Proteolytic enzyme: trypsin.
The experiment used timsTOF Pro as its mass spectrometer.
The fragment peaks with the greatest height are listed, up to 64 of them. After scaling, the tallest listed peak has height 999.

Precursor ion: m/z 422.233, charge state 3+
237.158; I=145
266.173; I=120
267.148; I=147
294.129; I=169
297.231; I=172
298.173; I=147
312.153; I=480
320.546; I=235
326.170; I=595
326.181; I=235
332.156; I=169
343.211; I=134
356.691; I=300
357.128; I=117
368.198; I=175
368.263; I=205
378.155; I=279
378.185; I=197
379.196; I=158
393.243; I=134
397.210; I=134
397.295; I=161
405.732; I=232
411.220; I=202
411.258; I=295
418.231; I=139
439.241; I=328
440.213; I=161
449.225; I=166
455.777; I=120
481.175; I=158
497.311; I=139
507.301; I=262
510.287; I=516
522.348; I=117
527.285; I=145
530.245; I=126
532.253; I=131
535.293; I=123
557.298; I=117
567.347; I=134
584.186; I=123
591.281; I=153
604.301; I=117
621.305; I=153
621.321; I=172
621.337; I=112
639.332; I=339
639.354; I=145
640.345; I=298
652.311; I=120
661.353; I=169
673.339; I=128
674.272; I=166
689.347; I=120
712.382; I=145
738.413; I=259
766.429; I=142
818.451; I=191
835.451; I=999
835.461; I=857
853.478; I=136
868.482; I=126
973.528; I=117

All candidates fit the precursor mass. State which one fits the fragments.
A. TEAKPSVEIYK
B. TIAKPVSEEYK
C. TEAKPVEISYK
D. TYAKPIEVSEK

C
A count of matched b and y ions gives 4 for A, 0 for B, 8 for C and 0 for D.

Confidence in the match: 0.99
Fragment annotation: y3+ 397.210, y4+ 510.287, y5+ 639.332, y6+ 738.413, y7+ 835.461, y7++ 418.231, b5+ 527.285, b8+ 868.482, y3-H2O+ 379.196, y5-H2O+ 621.321, int. PVE 326.170